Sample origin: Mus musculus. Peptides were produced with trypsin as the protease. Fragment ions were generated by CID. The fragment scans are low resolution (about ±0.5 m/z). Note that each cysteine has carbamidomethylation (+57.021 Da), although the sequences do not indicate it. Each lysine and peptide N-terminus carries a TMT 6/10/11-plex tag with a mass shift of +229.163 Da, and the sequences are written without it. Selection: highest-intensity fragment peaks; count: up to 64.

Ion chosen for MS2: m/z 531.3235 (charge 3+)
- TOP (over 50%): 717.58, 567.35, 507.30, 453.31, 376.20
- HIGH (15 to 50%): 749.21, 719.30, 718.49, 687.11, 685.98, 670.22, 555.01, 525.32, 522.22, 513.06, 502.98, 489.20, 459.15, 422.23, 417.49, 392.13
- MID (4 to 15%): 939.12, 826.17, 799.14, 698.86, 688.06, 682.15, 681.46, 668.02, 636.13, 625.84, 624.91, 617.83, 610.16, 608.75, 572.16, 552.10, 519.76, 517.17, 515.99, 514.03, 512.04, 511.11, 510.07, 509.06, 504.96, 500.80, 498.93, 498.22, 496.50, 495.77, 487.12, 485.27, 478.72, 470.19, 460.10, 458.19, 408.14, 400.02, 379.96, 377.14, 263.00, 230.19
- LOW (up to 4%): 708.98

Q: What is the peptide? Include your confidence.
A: NDLDRLFLK
P(correct): 0.99
Other candidates: -

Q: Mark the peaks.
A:
376.20	y1
489.20	y2
636.13	y3
749.21	y4
453.31	y5(2+)
567.35	y7(2+)
624.91	y8(2+)
459.15	b2
572.16	b3
687.11	b4
422.23	b5(2+)
478.72	b6(2+)
552.10	b7(2+)
608.75	b8(2+)
525.32	precursor-H2O(3+)
377.14	y1 13C
460.10	b2 13C
688.06	b4 13C

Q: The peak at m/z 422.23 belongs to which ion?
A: That's b5(2+) at m/z 422.23, in other words the first 5 residues (NDLDR), charge 2+.

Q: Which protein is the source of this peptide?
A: Cytoskeleton-associated protein 4 (Ckap4, Q8BMK4), residues 559 to 567.

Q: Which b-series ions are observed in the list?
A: b2, b3, b4, b5, b6, b7 and b8.

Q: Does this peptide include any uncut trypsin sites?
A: Yes, 1; the enzyme did not cut after R5.